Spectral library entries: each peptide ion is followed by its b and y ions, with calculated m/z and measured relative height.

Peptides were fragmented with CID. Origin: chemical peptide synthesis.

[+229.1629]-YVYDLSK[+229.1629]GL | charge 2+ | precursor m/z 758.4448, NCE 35
[393.234, 420] "b1"
[492.302, 340] "b2"
[546.381, 120] "y3"
[633.413, 250] "y4"
[655.365, 270] "b3"
[664.387, 420] "b7(2+)"
[692.897, 330] "b8(2+)"
[746.497, 839] "y5"
[770.392, 999] "b4"
[861.524, 250] "y6"
[883.476, 160] "b5"
[970.508, 100] "b6"
[1024.588, 559] "y7"
[1123.656, 410] "y8"

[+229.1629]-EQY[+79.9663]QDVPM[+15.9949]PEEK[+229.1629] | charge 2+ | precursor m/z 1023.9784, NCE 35
[359.213, 40] "b1"
[376.276, 100] "y1"
[487.271, 50] "b2"
[505.318, 90] "y2"
[634.361, 10] "y3"
[730.301, 50] "b3"
[731.414, 400] "y4"
[858.360, 70] "b4"
[878.449, 20] "y5"
[973.387, 849] "b5"
[975.502, 999] "y6"
[1072.455, 829] "b6"
[1074.570, 380] "y7"
[1169.508, 30] "b7"
[1189.597, 40] "y8"
[1316.543, 180] "b8"
[1317.656, 90] "y9"
[1542.639, 40] "b10"
[1560.685, 10] "y10"
[1671.681, 60] "b11"

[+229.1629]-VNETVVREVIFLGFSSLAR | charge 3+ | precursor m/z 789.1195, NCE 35
[246.156, 20] "y2"
[329.239, 130] "b1"
[340.690, 20] "y6(2+)"
[359.240, 40] "y3"
[369.201, 20] "y7(2+)"
[425.743, 30] "y8(2+)"
[443.282, 50] "b2"
[446.272, 50] "y4"
[499.277, 40] "y9(2+)"
[514.309, 240] "b7(2+)"
[533.304, 70] "y5"
[555.819, 100] "y10(2+)"
[572.324, 250] "b3"
[578.830, 310] "b8(2+)"
[605.353, 20] "y11(2+)"
[628.364, 130] "b9(2+)"
[669.874, 130] "y12(2+)"
[673.372, 230] "b4"
[680.373, 130] "y6"
[684.906, 410] "b10(2+)"
[737.394, 509] "y7"
[747.925, 140] "y13(2+)"
[758.440, 699] "b11(2+)"
[772.440, 999] "b5"
[797.459, 70] "y14(2+)"
[814.982, 210] "b12(2+)"
[843.493, 340] "b13(2+)"
[846.993, 100] "y15(2+)"
[850.478, 200] "y8"
[871.509, 210] "b6"
[897.517, 430] "y16(2+)"
[917.027, 160] "b14(2+)"
[960.543, 200] "b15(2+)"
[962.039, 140] "y17(2+)"
[997.547, 260] "y9"
[1004.059, 80] "b16(2+)"
[1019.060, 400] "y18(2+)"
[1027.610, 30] "b7"
[1060.601, 90] "b17(2+)"
[1096.120, 230] "b18(2+)"
[1110.631, 190] "y10"
[1209.699, 140] "y11"
[1338.742, 140] "y12"
[1368.805, 20] "b10"
[1515.873, 20] "b11"

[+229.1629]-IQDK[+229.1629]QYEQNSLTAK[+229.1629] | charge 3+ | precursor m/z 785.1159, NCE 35
[343.254, 80] "b1"
[376.276, 190] "y1"
[447.313, 170] "y2"
[471.313, 60] "b2"
[472.302, 60] "b4(2+)"
[536.332, 160] "b5(2+)"
[548.361, 420] "y3"
[586.340, 629] "b3"
[617.863, 180] "b6(2+)"
[661.445, 210] "y4"
[682.385, 500] "b7(2+)"
[746.414, 400] "b8(2+)"
[748.477, 230] "y5"
[803.435, 420] "b9(2+)"
[846.951, 410] "b10(2+)"
[862.520, 200] "y6"
[884.504, 999] "y11(2+)"
[903.494, 260] "b11(2+)"
[942.017, 90] "y12(2+)"
[943.598, 50] "b4"
[954.017, 180] "b12(2+)"
[989.536, 100] "b13(2+)"
[990.578, 160] "y7"
[1006.047, 240] "y13(2+)"
[1071.656, 40] "b5"
[1119.621, 70] "y8"
[1234.720, 20] "b6"
[1282.684, 40] "y9"
[1363.762, 30] "b7"
[1410.743, 20] "y10"

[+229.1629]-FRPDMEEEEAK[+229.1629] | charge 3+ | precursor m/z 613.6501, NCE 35
[267.173, 30] "b2(2+)"
[373.213, 999] "b4(2+)"
[376.276, 180] "y1"
[377.239, 50] "b1"
[438.734, 50] "b5(2+)"
[447.313, 340] "y2"
[503.255, 260] "b6(2+)"
[533.340, 30] "b2"
[567.776, 310] "b7(2+)"
[576.355, 260] "y3"
[632.297, 150] "b8(2+)"
[696.819, 330] "b9(2+)"
[705.398, 190] "y4"
[732.337, 80] "b10(2+)"
[745.419, 50] "b4"
[834.441, 180] "y5"
[963.483, 30] "y6"
[1005.503, 20] "b6"
[1094.524, 220] "y7"
[1134.545, 20] "b7"
[1263.588, 20] "b8"
[1306.603, 10] "y9"
[1392.630, 10] "b9"

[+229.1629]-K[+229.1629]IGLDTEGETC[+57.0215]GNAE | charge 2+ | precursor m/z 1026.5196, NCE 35
[550.193, 30] "y5"
[587.428, 200] "b1"
[608.371, 110] "b7(2+)"
[636.882, 60] "b8(2+)"
[651.240, 40] "y6"
[700.512, 110] "b2"
[701.403, 200] "b9(2+)"
[751.927, 130] "b10(2+)"
[757.534, 60] "b3"
[780.283, 40] "y7"
[831.942, 220] "b11(2+)"
[837.304, 50] "y8"
[860.453, 190] "b12(2+)"
[870.618, 80] "b4"
[917.474, 809] "b13(2+)"
[952.993, 999] "b14(2+)"
[985.645, 649] "b5"
[1067.395, 90] "y10"
[1086.692, 40] "b6"
[1215.735, 210] "b7"
[1272.756, 40] "b8"
[1352.527, 30] "y13"
[1401.799, 190] "b9"
[1465.611, 40] "y14"
[1502.847, 60] "b10"

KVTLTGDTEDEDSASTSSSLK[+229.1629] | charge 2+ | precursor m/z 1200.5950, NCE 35
[376.276, 140] "y1"
[489.360, 60] "y2"
[543.350, 110] "b5"
[576.392, 90] "y3"
[600.372, 70] "b6"
[652.796, 20] "b12(2+)"
[663.424, 120] "y4"
[670.841, 20] "y11(2+)"
[696.312, 10] "b13(2+)"
[715.398, 789] "b7"
[728.354, 20] "y12(2+)"
[731.831, 20] "b14(2+)"
[750.456, 140] "y5"
[775.347, 20] "b15(2+)"
[816.446, 50] "b8"
[843.399, 20] "y14(2+)"
[851.504, 120] "y6"
[869.387, 10] "b17(2+)"
[900.913, 80] "y15(2+)"
[929.424, 10] "y16(2+)"
[938.536, 250] "y7"
[945.489, 290] "b9"
[956.419, 10] "b19(2+)"
[1009.573, 130] "y8"
[1012.961, 10] "b20(2+)"
[1036.490, 20] "y18(2+)"
[1060.516, 679] "b10"
[1087.013, 20] "y19(2+)"
[1096.605, 999] "y9"
[1136.547, 90] "y20(2+)"
[1189.558, 40] "b11"
[1211.632, 120] "y10"
[1304.585, 689] "b12"
[1340.674, 470] "y11"
[1391.617, 80] "b13"
[1455.701, 150] "y12"
[1462.654, 80] "b14"
[1549.686, 50] "b15"
[1584.744, 60] "y13"
[1650.734, 40] "b16"
[1685.792, 430] "y14"
[1737.766, 30] "b17"
[1800.818, 40] "y15"
[1824.798, 20] "b18"
[1857.840, 120] "y16"
[1911.830, 20] "b19"

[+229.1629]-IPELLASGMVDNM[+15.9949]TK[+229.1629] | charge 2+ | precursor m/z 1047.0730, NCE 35
[343.254, 500] "b1"
[376.276, 400] "y1"
[440.307, 20] "b2"
[477.323, 130] "y2"
[542.272, 20] "y7(2+)"
[569.350, 200] "b3"
[570.783, 50] "y8(2+)"
[614.299, 10] "y9(2+)"
[624.359, 50] "y3"
[682.434, 210] "b4"
[706.360, 70] "y11(2+)"
[738.402, 549] "y4"
[762.902, 30] "y12(2+)"
[795.518, 360] "b5"
[827.423, 30] "y13(2+)"
[853.429, 230] "y5"
[866.555, 440] "b6"
[875.949, 509] "y14(2+)"
[952.497, 200] "y6"
[953.587, 340] "b7"
[1010.608, 190] "b8"
[1083.538, 80] "y7"
[1140.559, 260] "y8"
[1141.649, 260] "b9"
[1227.591, 390] "y9"
[1240.717, 200] "b10"
[1298.628, 430] "y10"
[1355.744, 739] "b11"
[1411.712, 160] "y11"
[1469.787, 50] "b12"
[1524.796, 120] "y12"
[1616.823, 50] "b13"
[1653.839, 40] "y13"
[1717.870, 230] "b14"
[1750.892, 999] "y14"

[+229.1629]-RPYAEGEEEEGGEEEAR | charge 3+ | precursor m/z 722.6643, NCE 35
[246.156, 170] "y2"
[323.697, 30] "b3(2+)"
[345.656, 110] "y6(2+)"
[359.216, 70] "b4(2+)"
[375.199, 160] "y3"
[386.271, 100] "b1"
[423.737, 440] "b5(2+)"
[438.688, 20] "y8(2+)"
[452.248, 90] "b6(2+)"
[503.210, 290] "y9(2+)"
[504.241, 280] "y4"
[516.769, 509] "b7(2+)"
[567.731, 230] "y10(2+)"
[581.291, 599] "b8(2+)"
[632.252, 180] "y11(2+)"
[633.284, 90] "y5"
[645.812, 709] "b9(2+)"
[646.387, 430] "b3"
[660.763, 20] "y12(2+)"
[690.305, 350] "y6"
[710.333, 490] "b10(2+)"
[717.424, 20] "b4"
[738.844, 170] "b11(2+)"
[747.327, 909] "y7"
[760.803, 10] "y14(2+)"
[767.355, 230] "b12(2+)"
[831.876, 599] "b13(2+)"
[846.467, 100] "b5"
[876.369, 470] "y8"
[890.861, 60] "y16(2+)"
[896.397, 310] "b14(2+)"
[903.489, 40] "b6"
[960.918, 999] "b15(2+)"
[996.437, 300] "b16(2+)"
[1005.412, 659] "y9"
[1032.531, 90] "b7"
[1134.455, 200] "y10"
[1161.574, 70] "b8"
[1263.497, 30] "y11"
[1290.616, 70] "b9"
[1320.519, 160] "y12"
[1419.659, 20] "b10"
[1449.561, 20] "y13"
[1520.598, 20] "y14"
[1780.714, 20] "y16"

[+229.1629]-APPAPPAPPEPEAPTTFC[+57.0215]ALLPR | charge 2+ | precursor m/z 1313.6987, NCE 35
[566.350, 50] "b4"
[831.493, 50] "b7"
[898.456, 120] "y16(2+)"
[1031.027, 170] "y19(2+)"
[1066.546, 10] "y20(2+)"
[1154.641, 50] "b10"
[1163.599, 999] "y22(2+)"
[1175.624, 40] "y10"
[1246.661, 50] "y11"
[1380.736, 10] "b12"
[1472.757, 110] "y13"
[1601.799, 10] "y14"
[1698.852, 20] "y15"
[1795.905, 170] "y16"
[1866.942, 10] "y17"
[1963.995, 20] "y18"

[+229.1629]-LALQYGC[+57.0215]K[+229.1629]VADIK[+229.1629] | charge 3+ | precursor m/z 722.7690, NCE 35
[302.697, 10] "y3(2+)"
[343.254, 80] "b1"
[376.276, 250] "y1"
[387.750, 10] "y5(2+)"
[414.291, 110] "b2"
[489.360, 519] "y2"
[527.375, 100] "b3"
[566.379, 80] "y6(2+)"
[604.387, 80] "y3"
[646.394, 70] "y7(2+)"
[655.434, 70] "b4"
[674.905, 170] "y8(2+)"
[675.424, 220] "y4"
[696.907, 220] "b8(2+)"
[746.442, 170] "b9(2+)"
[756.436, 130] "y9(2+)"
[774.492, 70] "y5"
[781.960, 90] "b10(2+)"
[818.497, 80] "b5"
[820.466, 90] "y10(2+)"
[839.474, 999] "b11(2+)"
[875.519, 20] "b6"
[877.008, 120] "y11(2+)"
[896.016, 100] "b12(2+)"
[912.526, 150] "y12(2+)"
[1035.549, 10] "b7"
[1131.750, 10] "y6"
[1291.781, 20] "y7"
[1677.940, 10] "b11"